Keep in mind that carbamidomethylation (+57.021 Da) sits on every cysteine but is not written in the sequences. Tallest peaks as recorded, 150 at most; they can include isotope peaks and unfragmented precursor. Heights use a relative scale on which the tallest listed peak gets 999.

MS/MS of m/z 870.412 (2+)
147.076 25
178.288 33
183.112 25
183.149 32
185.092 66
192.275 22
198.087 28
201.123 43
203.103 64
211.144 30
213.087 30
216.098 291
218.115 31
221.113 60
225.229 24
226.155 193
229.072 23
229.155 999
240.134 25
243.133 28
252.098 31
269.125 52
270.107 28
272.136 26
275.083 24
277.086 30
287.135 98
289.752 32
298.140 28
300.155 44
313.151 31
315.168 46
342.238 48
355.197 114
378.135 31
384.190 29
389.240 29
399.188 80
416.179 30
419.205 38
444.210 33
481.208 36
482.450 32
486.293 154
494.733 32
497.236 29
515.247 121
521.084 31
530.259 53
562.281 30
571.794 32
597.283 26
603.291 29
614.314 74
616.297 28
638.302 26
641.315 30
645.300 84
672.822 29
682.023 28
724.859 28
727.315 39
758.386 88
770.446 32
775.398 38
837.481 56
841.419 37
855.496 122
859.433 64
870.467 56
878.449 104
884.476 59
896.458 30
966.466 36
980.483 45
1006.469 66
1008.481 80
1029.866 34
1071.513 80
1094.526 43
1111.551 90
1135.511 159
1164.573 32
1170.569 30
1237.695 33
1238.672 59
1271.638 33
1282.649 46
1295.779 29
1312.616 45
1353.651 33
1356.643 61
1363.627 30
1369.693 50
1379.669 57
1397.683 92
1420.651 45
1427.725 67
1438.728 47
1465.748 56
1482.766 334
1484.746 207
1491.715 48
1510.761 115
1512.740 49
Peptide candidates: {"RDFPELTM[+15.9949]EVEGVTT": "90%"}
Mods: oxidation on M8
Chemical formula: C74H118N18O28S
Calculated monoisotopic mass: 1738.8084 Da
Matched intensity: 14%
Cleavages seen: 10 of 14
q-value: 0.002
Protein: V-type proton ATPase catalytic subunit A (vha-13, Q9XW92)
Peptide ends: one end was not made by the enzyme
Marked peaks:
- y2, 221.113
- b2, 272.136
- b3, 419.205
- b5, 645.300
- b6, 758.386
- b7, 859.433
- b8, 1006.469
- b9, 1135.511
- b11, 1363.627
- b12, 1420.651
- y2-H2O, 203.103
- b7-H2O, 841.419
- b8-H2O^2, 494.733
- b9-CH4SO, 1071.513
- b12-CH4SO, 1356.643

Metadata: Source species: Caenorhabditis elegans. Meiotic nuclei isolated from young adults; anti-HA immunoprecipitation of SYP-4::HA, SDS-PAGE, in-gel trypsin or chymotrypsin digestion; nanoLC C18 (HSS T3) coupled to Orbitrap Fusion Lumos, positive mode, data-dependent MS/MS; Mascot search with phospho (STY). Experimental condition: strain: syp-4::ha(ie29); gfp::cosa-1(meIs8); genotype: HA-tagged SYP-4, GFP-tagged COSA-1; material: meiotic nuclei from germline; time: young adult (48 hours after L1); medium: peptone-enriched nematode growth medium with E. coli OP50; treatment: bait: anti-HA antibody (SYP-4::HA); extract: anti-HA immunoprecipitation, in-gel digestion. Digestion protease: chymotrypsin.